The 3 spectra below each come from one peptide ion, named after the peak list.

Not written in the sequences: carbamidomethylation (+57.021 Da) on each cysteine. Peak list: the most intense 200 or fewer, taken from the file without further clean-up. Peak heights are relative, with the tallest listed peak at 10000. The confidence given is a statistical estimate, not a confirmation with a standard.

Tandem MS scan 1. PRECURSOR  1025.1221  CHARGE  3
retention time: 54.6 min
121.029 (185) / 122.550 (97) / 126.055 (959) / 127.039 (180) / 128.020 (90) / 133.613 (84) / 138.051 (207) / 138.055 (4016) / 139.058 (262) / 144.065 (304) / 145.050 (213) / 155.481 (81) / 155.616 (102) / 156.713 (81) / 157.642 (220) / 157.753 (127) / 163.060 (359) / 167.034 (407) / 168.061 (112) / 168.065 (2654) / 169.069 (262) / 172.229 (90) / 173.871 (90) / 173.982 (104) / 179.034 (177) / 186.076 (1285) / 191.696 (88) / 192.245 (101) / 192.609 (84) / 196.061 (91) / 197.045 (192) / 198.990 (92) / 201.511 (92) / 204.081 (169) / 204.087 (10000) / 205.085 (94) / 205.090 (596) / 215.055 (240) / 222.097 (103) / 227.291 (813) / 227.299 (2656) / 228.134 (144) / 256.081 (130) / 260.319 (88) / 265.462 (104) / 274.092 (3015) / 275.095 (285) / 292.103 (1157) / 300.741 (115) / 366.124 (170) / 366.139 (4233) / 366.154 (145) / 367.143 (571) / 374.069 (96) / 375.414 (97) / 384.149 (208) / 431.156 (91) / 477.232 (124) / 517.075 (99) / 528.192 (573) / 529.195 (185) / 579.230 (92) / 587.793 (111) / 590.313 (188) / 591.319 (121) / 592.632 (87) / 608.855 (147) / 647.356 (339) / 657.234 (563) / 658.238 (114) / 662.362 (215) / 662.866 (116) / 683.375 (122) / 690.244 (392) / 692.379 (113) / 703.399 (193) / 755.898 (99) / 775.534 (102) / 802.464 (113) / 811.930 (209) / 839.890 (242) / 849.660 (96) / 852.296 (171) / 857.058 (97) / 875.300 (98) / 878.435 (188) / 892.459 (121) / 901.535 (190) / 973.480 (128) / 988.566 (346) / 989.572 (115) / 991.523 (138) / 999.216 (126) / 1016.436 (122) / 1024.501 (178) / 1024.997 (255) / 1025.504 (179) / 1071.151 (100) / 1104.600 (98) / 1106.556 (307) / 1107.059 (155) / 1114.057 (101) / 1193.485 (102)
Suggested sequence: NLSVVILGASDK carrying about 1858 Da of N-glycan of unsettled composition
Conf.: probable
Could also be: nothing close
Ion assignments: 138.055 = ox HexNAc fragment, 139.058 = ox HexNAc fragment iso1, 144.065 = ox HexNAc fragment, 168.065 = ox HexNAc-2H2O, 169.069 = ox HexNAc-2H2O iso1, 186.076 = ox HexNAc-H2O, 204.087 = ox HexNAc, 205.090 = ox HexNAc iso1, 228.134 = b2, 366.139 = ox HexHexNAc, 367.143 = ox HexHexNAc iso1, 477.232 = y5, 528.192 = ox Hex2HexNAc, 529.195 = ox Hex2HexNAc iso1, 590.313 = y6, 591.319 = y6 iso1, 703.399 = y7, 802.464 = y8, 892.459 = Y3 2+, 901.535 = y9, 973.480 = Y4 2+, 988.566 = y10, 989.572 = y10 iso1

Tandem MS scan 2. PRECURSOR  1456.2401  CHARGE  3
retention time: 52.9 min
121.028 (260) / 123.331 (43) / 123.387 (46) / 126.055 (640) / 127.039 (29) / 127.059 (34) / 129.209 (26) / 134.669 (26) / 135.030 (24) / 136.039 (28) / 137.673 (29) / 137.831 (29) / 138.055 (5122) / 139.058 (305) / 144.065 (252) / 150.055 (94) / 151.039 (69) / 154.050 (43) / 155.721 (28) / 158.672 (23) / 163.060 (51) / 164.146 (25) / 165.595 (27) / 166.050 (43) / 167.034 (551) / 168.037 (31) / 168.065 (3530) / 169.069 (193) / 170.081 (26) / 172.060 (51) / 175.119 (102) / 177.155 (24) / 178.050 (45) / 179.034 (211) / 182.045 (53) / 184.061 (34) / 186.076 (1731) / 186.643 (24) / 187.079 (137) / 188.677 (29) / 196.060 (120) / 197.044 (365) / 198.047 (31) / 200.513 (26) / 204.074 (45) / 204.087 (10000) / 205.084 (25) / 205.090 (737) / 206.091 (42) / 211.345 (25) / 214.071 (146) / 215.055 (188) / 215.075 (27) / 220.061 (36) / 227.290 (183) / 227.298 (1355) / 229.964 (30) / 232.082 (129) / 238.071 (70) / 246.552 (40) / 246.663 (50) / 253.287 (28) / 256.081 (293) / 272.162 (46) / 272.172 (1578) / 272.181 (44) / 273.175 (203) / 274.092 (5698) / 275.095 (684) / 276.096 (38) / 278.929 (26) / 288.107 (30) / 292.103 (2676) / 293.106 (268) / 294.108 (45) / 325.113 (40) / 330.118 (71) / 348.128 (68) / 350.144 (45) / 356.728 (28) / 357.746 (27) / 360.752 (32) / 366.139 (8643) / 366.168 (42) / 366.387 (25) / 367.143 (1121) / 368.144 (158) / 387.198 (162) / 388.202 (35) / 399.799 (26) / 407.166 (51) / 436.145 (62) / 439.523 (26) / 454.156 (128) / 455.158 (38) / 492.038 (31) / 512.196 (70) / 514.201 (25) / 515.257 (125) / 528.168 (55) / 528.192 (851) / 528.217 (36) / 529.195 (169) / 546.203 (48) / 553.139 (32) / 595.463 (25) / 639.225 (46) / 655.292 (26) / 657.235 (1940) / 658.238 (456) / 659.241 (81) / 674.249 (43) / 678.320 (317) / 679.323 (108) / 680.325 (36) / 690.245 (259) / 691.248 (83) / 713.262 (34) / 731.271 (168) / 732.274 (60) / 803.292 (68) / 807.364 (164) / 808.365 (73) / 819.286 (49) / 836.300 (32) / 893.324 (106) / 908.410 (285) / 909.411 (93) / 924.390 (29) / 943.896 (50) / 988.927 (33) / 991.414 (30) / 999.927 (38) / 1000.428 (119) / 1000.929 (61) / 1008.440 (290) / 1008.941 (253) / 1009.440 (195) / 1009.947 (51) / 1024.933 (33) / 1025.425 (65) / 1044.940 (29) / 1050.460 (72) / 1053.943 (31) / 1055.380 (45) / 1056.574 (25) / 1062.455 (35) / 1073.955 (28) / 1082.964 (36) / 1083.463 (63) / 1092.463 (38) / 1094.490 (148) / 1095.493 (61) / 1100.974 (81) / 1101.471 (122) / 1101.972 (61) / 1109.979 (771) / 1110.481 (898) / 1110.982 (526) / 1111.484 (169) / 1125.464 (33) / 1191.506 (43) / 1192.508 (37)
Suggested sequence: VAYSNDSANWTEYQDPR plus an N-glycan near 2351 Da; its composition is open
Conf.: probable
Could also be: nothing close
Ion assignments: 138.055 = ox HexNAc fragment, 139.058 = ox HexNAc fragment iso1, 144.065 = ox HexNAc fragment, 168.065 = ox HexNAc-2H2O, 169.069 = ox HexNAc-2H2O iso1, 175.119 = y1, 186.076 = ox HexNAc-H2O, 187.079 = ox HexNAc-H2O iso1, 204.087 = ox HexNAc, 205.090 = ox HexNAc iso1, 206.091 = ox HexNAc iso2, 272.172 = y2, 273.175 = y2 iso1, 366.139 = ox HexHexNAc, 367.143 = ox HexHexNAc iso1, 368.144 = ox HexHexNAc iso2, 387.198 = y3, 388.202 = y3 iso1, 515.257 = y4, 528.192 = ox Hex2HexNAc, 529.195 = ox Hex2HexNAc iso1, 678.320 = y5, 679.323 = y5 iso1, 680.325 = y5 iso2, 807.364 = y6, 808.365 = y6 iso1, 908.410 = y7, 909.411 = y7 iso1, 1008.440 = Y0 2+, 1008.941 = Y0 2+ iso1, 1009.440 = Y0 2+ iso2, 1009.947 = Y0 2+ iso3, 1094.490 = y8, 1095.493 = y8 iso1, 1109.979 = Y1 2+, 1110.481 = Y1 2+ iso1, 1110.982 = Y1 2+ iso2, 1111.484 = Y1 2+ iso3

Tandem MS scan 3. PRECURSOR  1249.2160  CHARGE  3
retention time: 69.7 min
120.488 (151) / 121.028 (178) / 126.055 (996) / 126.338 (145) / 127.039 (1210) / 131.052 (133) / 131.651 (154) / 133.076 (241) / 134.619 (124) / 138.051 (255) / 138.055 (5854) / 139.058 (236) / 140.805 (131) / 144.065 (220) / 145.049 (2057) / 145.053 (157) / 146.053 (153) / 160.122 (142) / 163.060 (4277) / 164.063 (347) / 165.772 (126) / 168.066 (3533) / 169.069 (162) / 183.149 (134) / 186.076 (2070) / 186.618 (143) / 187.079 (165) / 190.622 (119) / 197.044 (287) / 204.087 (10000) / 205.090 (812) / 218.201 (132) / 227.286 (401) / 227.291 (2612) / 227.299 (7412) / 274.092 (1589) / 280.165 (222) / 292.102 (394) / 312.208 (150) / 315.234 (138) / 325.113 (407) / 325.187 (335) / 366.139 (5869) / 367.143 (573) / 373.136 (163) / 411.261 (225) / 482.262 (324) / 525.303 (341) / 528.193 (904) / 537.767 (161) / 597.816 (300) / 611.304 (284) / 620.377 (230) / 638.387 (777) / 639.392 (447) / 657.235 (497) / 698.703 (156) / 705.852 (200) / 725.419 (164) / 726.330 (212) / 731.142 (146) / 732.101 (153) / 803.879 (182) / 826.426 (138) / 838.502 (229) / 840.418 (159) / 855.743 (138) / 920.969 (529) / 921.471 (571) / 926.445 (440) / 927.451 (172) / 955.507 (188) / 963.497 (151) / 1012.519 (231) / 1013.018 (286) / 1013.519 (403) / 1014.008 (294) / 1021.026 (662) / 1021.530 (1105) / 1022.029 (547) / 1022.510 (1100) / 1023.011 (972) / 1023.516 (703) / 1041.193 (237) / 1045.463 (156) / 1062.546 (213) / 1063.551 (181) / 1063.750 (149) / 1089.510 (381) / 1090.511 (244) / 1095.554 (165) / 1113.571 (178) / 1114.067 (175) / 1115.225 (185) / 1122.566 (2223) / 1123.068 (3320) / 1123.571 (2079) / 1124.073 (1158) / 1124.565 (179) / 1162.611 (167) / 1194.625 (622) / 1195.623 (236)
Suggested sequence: LSPINISLNYSLDESTFK carrying about 1703 Da of N-glycan of unsettled composition, taking the precursor as the M+2 isotope peak
Conf.: probable
Could also be: nothing close
Ion assignments: 138.055 = ox HexNAc fragment, 139.058 = ox HexNAc fragment iso1, 144.065 = ox HexNAc fragment, 168.066 = ox HexNAc-2H2O, 169.069 = ox HexNAc-2H2O iso1, 186.076 = ox HexNAc-H2O, 187.079 = ox HexNAc-H2O iso1, 204.087 = ox HexNAc, 205.090 = ox HexNAc iso1, 280.165 = b3-H2O, 325.187 = int(PIN), 366.139 = ox HexHexNAc, 367.143 = ox HexHexNAc iso1, 411.261 = b4, 482.262 = y4, 525.303 = b5, 528.193 = ox Hex2HexNAc, 611.304 = y5, 620.377 = b6-H2O, 638.387 = b6, 639.392 = b6 iso1, 725.419 = b7, 726.330 = y6, 838.502 = b8, 920.969 = y16 2+, 921.471 = y16 2+ iso1, 926.445 = y8, 927.451 = y8 iso1, 1021.026 = Y0 2+, 1021.530 = Y0 2+ iso1, 1022.029 = Y0 2+ iso2, 1089.510 = y9, 1090.511 = y9 iso1, 1122.566 = Y1 2+, 1123.068 = Y1 2+ iso1, 1123.571 = Y1 2+ iso2, 1124.073 = Y1 2+ iso3

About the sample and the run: This one is from Homo sapiens. Digestion protease: trypsin. Acquired on Orbitrap Exploris 480 with HCD.